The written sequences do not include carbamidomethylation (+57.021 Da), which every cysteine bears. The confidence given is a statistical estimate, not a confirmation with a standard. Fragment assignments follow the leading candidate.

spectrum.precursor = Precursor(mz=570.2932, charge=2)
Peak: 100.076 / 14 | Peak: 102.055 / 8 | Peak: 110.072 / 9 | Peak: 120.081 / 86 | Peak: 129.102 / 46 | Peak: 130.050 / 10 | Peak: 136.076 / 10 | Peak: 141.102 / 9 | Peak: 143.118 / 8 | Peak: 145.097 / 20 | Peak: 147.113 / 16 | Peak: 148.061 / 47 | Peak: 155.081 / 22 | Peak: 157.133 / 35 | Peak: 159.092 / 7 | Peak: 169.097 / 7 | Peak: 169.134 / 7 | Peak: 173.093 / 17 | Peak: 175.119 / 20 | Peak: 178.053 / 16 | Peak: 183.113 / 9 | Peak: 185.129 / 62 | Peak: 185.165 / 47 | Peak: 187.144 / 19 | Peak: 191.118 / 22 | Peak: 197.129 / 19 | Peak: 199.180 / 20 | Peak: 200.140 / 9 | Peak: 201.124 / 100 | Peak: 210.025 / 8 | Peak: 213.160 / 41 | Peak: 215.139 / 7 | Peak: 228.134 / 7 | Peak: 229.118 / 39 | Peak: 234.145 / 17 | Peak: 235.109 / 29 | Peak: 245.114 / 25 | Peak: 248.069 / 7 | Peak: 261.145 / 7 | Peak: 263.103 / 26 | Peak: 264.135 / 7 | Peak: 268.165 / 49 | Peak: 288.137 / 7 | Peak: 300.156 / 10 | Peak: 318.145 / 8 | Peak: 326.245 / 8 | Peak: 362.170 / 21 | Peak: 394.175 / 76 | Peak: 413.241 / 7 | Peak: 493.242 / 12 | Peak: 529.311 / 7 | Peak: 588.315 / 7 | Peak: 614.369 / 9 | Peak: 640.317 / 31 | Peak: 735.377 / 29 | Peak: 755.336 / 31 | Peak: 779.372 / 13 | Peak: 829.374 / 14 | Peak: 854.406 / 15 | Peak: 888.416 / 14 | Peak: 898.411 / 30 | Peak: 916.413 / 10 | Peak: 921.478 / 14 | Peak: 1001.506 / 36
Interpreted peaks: 147.113 y1, 234.145 y2, 394.175 y3, 493.242 y4, 640.317 y5, 755.336 y6, 854.406 y7, 173.093 b2, 129.102 y1-18, 155.081 b2-18, 268.165 b3-18, 888.416 b8-18, 145.097 a2, 362.170 internal-VDF, 120.081 imm. F
Proposed sequence: ATLVDFVCSK
Est. probability: 0.99
Molecular formula: C50H82N12O16S
Theoretical neutral mass: 1138.5692 Da
Mass error: +2.3 ppm
Backbone bonds with an ion: 8 of 9
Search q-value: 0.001
Measured neutral mass: 1138.572 Da
Specificity: one end was not made by the enzyme

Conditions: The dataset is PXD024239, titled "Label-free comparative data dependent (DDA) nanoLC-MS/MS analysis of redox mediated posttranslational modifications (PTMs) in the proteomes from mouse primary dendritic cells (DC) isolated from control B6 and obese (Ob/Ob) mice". Derived from Mus musculus. The sample was digested using trypsin. Run on Q Exactive HF.